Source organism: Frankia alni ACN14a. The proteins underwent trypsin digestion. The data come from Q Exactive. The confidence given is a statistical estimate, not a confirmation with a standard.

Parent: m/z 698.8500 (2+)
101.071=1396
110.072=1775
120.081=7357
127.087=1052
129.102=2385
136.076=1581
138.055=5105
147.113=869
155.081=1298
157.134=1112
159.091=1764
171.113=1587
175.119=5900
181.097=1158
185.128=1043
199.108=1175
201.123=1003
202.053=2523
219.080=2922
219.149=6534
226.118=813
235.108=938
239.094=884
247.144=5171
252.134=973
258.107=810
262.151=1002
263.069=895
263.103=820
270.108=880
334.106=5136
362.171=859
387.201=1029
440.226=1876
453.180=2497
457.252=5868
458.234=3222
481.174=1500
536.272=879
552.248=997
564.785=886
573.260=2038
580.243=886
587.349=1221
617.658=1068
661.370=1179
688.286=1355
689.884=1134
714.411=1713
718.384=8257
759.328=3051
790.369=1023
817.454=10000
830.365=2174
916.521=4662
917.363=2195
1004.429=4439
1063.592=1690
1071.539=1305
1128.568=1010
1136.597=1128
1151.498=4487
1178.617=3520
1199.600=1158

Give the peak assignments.
- 175.119: y1 +R
- 262.151: y2 +S
- 718.384: y7
- 817.454: y8 +V
- 916.521: y9 +V
- 1063.592: y10 +F
- 1178.617: y11 +D
- 219.080: b2 +AM[Oxidation]
- 334.106: b3 +D
- 481.174: b4 +F
- 580.243: b5 +V
- 155.081: b2-CH4SO
- 270.108: b3-CH4SO
- 453.180: a4
- 552.248: a5
- 362.171: int DFV
- 101.071: Imm-Q
- 120.081: Imm-F

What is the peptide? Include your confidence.
AM[Oxidation]DFVVGSAQISR
Estimated probability: 99%
Looks chimeric with: VFFSSAADDAPDR (2+), giving b2 247.144, y3 387.201, y4 458.234, y5 573.260, y6 688.286, y7 759.328, y8 830.365, y10 1004.429, y11 1151.498